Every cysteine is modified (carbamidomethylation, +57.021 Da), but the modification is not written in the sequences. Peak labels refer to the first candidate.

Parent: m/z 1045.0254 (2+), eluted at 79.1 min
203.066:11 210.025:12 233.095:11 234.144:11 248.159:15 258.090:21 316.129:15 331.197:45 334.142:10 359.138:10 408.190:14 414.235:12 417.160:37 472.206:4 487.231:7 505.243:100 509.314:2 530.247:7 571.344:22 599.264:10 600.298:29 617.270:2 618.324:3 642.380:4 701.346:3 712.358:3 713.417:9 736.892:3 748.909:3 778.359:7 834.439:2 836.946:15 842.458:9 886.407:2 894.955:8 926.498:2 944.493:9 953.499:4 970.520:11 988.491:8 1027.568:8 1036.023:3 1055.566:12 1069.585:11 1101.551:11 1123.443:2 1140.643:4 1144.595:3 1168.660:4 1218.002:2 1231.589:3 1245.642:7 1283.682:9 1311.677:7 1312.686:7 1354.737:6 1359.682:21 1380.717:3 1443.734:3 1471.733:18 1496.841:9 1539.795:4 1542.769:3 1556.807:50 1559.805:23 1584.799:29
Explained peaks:
b2	203.066
y2	248.159
int PC	258.090
int PCT	359.138
y3	408.190
b4	417.160
y4-H2O	487.231
y4	505.243
b5	530.247
b6-H2O	599.264
b6	617.270
y5	618.324
b7-H2O	712.358
y12++	736.892
y6	778.359
y14++	836.946
y8	988.491
precursor-H2O++	1036.023
b10	1101.551
y9	1144.595
y10	1245.642
b12	1311.677
b12 isotope	1312.686
y11	1359.682
b13	1471.733
y13-NH3	1542.769
a14	1556.807
y13	1559.805
b14	1584.799
Matches:
1. SDVDISINTRPICIPCTK | 99%
Modified residues: only the fixed ones; Chemical formula: C87H149N25O30S2; Theoretical neutral mass: 2088.0344 Da; Mass error: +0.9 ppm; Bond coverage: 13 of 17; Neutral mass: 2088.036 Da; Order not shown by the fragments: S1-D2, V3-D4, P11-I12, T17-K18

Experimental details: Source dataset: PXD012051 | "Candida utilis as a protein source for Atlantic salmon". Sample organism: Salmo salar. Experimental condition: material: blood plasma. Digestion protease: trypsin. The instrument in this experiment was Q Exactive.